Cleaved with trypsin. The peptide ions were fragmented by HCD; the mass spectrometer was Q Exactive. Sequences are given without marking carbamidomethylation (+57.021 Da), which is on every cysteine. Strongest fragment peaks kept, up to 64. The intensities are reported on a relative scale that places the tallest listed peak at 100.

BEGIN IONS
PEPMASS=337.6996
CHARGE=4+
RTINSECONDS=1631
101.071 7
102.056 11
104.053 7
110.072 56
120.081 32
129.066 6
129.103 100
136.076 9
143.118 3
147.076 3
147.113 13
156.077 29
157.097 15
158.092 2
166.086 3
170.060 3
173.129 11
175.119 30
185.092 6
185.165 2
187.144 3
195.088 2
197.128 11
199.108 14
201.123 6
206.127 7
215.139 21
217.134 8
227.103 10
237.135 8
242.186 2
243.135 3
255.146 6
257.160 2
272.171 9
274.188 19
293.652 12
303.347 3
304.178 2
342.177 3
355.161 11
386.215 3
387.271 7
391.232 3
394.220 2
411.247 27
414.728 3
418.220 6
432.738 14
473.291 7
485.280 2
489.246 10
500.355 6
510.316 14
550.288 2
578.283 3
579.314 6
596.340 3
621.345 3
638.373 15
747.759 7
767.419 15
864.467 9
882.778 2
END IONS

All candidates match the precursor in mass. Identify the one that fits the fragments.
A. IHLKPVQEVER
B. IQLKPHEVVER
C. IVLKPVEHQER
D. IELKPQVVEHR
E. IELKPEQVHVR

Candidate E. For the b and y ions, the match counts are 2 for A, 1 for B, 1 for C, 5 for D and 10 for E.

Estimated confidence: 99%
Matched peaks: 110.072 immonium H | 175.119 y1 | 411.247 y3 | 215.139 a2 | 274.188 y2 | 638.373 y5 | 767.419 y6 | 510.316 y4 | 432.738 y7(2+) | 102.056 immonium E | 355.161 int. PEQ | 864.467 y7 | 206.127 y3(2+) | 101.071 immonium Q | 621.345 y5-NH3 | 243.135 b2 | 158.092 y1-NH3 | 394.220 y3-NH3 | 257.160 y2-NH3